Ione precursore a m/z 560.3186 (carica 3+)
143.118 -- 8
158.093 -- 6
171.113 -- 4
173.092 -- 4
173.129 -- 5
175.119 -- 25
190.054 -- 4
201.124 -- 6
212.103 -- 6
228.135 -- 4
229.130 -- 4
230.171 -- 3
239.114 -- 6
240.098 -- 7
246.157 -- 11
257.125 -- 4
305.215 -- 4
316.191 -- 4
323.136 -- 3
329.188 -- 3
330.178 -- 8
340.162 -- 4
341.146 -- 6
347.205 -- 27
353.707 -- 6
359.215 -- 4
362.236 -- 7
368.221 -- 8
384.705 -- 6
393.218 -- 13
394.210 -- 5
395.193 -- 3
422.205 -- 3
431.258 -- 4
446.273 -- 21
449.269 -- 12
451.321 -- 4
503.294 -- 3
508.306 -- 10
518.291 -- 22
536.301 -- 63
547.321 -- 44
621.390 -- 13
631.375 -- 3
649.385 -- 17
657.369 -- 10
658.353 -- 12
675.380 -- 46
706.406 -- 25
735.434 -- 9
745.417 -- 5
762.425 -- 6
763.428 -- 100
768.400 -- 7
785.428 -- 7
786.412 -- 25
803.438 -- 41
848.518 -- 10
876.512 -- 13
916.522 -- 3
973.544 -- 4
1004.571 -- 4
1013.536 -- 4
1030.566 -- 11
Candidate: (tmtpro)-GSSLGGLQQTVTAR, probability 0.99
Formula: C64[13C]7H124N20[15N]2O24
Precursor mass error: +0.3 ppm
Explained intensity: 87%
Backbone bonds with an ion: 13 of 13
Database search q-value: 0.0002
From protein: Receptor-type tyrosine-protein phosphatase S (Ptprs, B0V2N1)
Order not fixed by the main ion series: none
Fragment ions:
* 143.118 = int LG-CO
* 158.093 = y1-NH3
* 171.113 = int LG
* 173.092 = int TA
* 173.129 = int SL-CO
* 175.119 = y1
* 201.124 = int SL
* 228.135 = int LGG
* 229.130 = y2-NH3
* 246.157 = y2
* 257.125 = int QQ
* 305.215 = tag ion
* 330.178 = y3-NH3
* 347.205 = y3
* 362.236 = b1
* 393.218 = y7-H2O++
* 431.258 = b2-H2O
* 446.273 = y4
* 449.269 = b2
* 508.306 = a3
* 518.291 = b3-H2O
* 536.301 = b3
* 547.321 = y5
* 621.390 = a4
* 631.375 = b4-H2O
* 649.385 = b4
* 657.369 = y6-H2O
* 658.353 = y6-NH3
* 675.380 = y6
* 706.406 = b5
* 735.434 = a6
* 745.417 = b6-H2O
* 763.428 = b6
* 785.428 = y7-H2O
* 786.412 = y7-NH3
* 803.438 = y7
* 848.518 = a7
* 876.512 = b7
* 916.522 = y8
* 973.544 = y9
* 1004.571 = b8
* 1013.536 = y10-NH3
* 1030.566 = y10

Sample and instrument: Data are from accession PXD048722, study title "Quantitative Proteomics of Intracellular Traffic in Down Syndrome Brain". The biological source of the sample is Mus musculus. Recorded for this sample: strain: Ts65Dn x B6C3F1 offspring; material: cerebral cortex synaptic fraction; extract: Triton-insoluble synaptic fraction. The digesting enzyme was trypsin. The measurements were made on Orbitrap Fusion.